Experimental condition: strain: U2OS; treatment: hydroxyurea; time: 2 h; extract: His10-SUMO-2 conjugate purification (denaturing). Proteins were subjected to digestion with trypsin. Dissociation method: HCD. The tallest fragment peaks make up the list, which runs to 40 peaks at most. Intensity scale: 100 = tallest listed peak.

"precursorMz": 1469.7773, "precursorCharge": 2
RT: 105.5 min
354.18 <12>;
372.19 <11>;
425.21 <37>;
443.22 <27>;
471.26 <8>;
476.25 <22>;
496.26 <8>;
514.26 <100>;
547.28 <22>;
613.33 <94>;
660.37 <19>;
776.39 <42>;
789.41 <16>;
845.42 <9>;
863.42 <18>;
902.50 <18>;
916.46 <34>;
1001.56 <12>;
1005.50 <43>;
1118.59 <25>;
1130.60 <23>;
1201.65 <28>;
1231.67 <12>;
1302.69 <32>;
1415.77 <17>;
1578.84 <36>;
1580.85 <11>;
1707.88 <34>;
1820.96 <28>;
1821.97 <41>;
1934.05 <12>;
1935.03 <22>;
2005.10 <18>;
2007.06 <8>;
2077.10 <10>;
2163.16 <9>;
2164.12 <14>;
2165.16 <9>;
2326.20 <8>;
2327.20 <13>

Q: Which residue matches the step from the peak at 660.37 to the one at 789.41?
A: Measured gap 129.04 versus residue mass 129.04: a match to glutamate (E).

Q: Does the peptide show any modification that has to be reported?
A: Yes. What should be reported: carbamylation on the N-terminus.

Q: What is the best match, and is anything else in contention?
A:
  (carb)-VGATAAVYSAAILEYLTAEVLELAGNASK (99%)

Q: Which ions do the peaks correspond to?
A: 354.18: b4-H2O | 372.19: b4 | 425.21: b5-H2O | 443.22: b5 | 476.25: y5 | 496.26: b6-H2O | 514.26: b6 | 547.28: y6 | 613.33: b7 | 660.37: y7 | 776.39: b8 | 789.41: y8 | 845.42: b9-H2O | 863.42: b9 | 902.50: y9 | 916.46: b10-H2O | 1001.56: y10 | 1005.50: b11 | 1118.59: b12 | 1130.60: y11 | 1201.65: y12 | 1231.67: b13 | 1302.69: y13 | 1415.77: y14 | 1578.84: y15 | 1707.88: y16 | 1820.96: y17 | 1821.97: y17 M+1 | 1934.05: y18 | 1935.03: y18 M+1 | 2005.10: y19 | 2163.16: y21 | 2326.20: y22 | 2327.20: y22 M+1

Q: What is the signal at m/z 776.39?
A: m/z 776.39 is due to b8, that is, the first 8 residues (VGATAAVY), charge 1+.

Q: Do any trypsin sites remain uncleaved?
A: No missed cleavages.

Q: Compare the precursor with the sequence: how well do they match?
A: Referenced to the computed m/z of 1469.7740, the error is +2.2 ppm.